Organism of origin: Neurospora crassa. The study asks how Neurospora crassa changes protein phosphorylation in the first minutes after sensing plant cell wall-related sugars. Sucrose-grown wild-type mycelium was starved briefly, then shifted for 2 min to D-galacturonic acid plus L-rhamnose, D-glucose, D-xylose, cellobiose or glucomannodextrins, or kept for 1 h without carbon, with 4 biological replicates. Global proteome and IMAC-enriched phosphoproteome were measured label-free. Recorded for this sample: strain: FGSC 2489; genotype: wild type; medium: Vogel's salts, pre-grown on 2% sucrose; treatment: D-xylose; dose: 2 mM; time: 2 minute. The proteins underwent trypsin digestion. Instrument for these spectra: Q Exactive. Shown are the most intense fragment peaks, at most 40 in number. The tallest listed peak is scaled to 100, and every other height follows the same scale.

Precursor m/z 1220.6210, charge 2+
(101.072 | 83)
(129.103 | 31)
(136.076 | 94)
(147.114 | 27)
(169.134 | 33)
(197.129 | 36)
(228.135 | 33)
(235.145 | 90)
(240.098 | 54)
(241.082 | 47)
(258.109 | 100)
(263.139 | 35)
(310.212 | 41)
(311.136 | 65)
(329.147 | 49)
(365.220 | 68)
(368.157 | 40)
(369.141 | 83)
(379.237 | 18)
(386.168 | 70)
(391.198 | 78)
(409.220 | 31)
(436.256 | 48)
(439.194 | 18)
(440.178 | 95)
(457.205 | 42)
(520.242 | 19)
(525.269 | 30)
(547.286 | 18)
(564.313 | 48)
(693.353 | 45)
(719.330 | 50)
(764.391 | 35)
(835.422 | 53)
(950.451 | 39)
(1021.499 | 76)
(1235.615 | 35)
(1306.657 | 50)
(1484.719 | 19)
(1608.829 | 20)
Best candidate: YVQEQALSTIATIADAAEQAFAK as its M+1 isotope, probability 0.85; something unlisted, probability 0.15
Modified residues: none; Monoisotopic mass: 2438.2329 Da; Intensity explained: 76%; Backbone bonds with an ion: 15 of 22; Source protein: Importin subunit beta-3 (NCU02357, Q7S4W9); Residues: 511-533; Species: Neurospora crassa; Order not shown by the fragments: Y1-V2, Q5-A6, L7-I10, T12-I13, F21-A22
Interpreted peaks: 101.07 [imm(Q)], 129.10 [y1-H2O], 136.08 [imm(Y)], 147.11 [y1], 228.14 [int. VQ], 235.15 [a2], 240.10 [int. QE-H2O], 258.11 [int. QE], 263.14 [b2], 311.14 [int. EQA-H2O], 329.15 [int. EQA], 365.22 [y3], 368.16 [int. QEQ-H2O], 386.17 [int. QEQ], 391.20 [b3], 436.26 [y4], 457.21 [int. QEQA], 520.24 [b4], 547.29 [y5-NH3], 564.31 [y5], 693.35 [y6], 719.33 [b6], 764.39 [y7], 835.42 [y8], 950.45 [y9], 1021.50 [y10], 1235.62 [y12], 1306.66 [y13]